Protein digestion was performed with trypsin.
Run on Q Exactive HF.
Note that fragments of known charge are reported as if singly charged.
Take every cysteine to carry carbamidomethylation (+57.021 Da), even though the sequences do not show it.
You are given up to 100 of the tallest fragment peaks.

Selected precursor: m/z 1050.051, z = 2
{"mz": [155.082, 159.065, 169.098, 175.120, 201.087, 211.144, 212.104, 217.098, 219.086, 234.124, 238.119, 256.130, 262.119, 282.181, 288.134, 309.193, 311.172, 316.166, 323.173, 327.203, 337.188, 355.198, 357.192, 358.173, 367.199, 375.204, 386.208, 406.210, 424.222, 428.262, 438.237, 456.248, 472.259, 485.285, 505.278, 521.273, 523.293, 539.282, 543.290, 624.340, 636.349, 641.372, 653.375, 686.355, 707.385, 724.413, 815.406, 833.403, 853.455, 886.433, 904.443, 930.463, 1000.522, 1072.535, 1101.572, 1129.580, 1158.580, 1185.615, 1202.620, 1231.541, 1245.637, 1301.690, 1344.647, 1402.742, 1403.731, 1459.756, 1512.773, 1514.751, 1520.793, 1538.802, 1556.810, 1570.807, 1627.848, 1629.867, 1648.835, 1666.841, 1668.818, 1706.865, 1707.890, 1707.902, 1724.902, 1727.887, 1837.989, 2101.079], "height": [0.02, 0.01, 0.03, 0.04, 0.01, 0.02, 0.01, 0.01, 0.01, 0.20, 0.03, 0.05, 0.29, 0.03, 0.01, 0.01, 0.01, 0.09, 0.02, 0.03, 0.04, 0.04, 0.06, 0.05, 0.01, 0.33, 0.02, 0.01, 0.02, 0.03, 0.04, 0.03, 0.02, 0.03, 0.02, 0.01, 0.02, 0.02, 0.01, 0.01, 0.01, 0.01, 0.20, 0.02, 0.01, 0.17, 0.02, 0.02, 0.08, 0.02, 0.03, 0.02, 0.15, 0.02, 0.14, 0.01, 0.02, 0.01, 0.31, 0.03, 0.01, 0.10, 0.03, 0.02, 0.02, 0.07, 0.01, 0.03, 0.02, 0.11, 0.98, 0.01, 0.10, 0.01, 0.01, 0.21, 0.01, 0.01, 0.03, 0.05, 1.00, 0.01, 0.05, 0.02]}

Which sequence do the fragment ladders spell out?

From precursor m/z 1050.051 and charge 2+, the neutral mass comes to 2098.087 Da.

With water plus a proton (19.018) as the starting point, the y ladder from the C-terminus reads:
y1 175.120: +156.102 = R
y ion 428.262: +253.142 = a gap consistent with P + R
y ion 485.285: +57.023 = G
y ion 653.375: +168.090 = a gap consistent with A + P
y ion 724.413: +71.038 = A
y ion 853.455: +129.042 = E
y ion 1000.522: +147.067 = F
y ion 1101.572: +101.050 = T
y ion 1202.620: +101.048 = T
y ion 1301.690: +99.070 = V
y ion 1402.742: +101.052 = T
y ion 1459.756: +57.014 = G
y ion 1556.810: +97.054 = P
y ion 1627.848: +71.038 = A
y ion 1724.902: +97.054 = P
y ion 1837.989: +113.087 = L/I
Between the last y ion and the whole peptide (MH+): 261.11 = a gap consistent with F + N

b ladder, starting at 1.007 for a proton, read from the N-terminus:
b2 262.119: +261.112 = a gap consistent with F + N
b3 375.204: +113.085 = L/I
b4 472.259: +97.055 = P
b5 543.290: +71.031 = A

What the steps support is {261.112}LPAPGTVTTFEA{168.090}G{253.142}R; they leave the rest open. L is written for L/I.

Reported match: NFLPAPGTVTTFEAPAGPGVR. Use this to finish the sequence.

NF weighs 261.111, for the gap of 261.112.
PA weighs 168.090, for the gap of 168.090.
PGV weighs 253.143, for the gap of 253.142.
Total: 2098.085 Da calculated, 2098.087 Da from the precursor.

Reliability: 0.99
Marked peaks: 155.082 = int(PG); 169.098 = int(PA); 175.120 = y1+; 201.087 = int(EA); 211.144 = int(LP); 212.104 = int(GPG); 234.124 = a2+; 238.119 = int(PGT-H2O); 256.130 = int(PGT); 262.119 = b2+; 282.181 = int(LPA); 311.172 = int(GPGV); 323.173 = int(PAPG); 355.198 = int(PGTV); 357.192 = b3-H2O+; 358.173 = b3-NH3+; 375.204 = b3+; 424.222 = int(PAPGT); 428.262 = y4+; 456.248 = int(PGTVT); 472.259 = b4+; 485.285 = y5+; 523.293 = int(PAPGTV); 543.290 = b5+; 636.349 = y7-NH3+; 653.375 = y7+; 707.385 = y8-NH3+; 724.413 = y8+; 853.455 = y9+; 1000.522 = y10+; 1101.572 = y11+; 1202.620 = y12+; 1301.690 = y13+; 1402.742 = y14+; 1459.756 = y15+; 1538.802 = y16-H2O+; 1556.810 = y16+; 1627.848 = y17+; 1724.902 = y18+; 1837.989 = y19+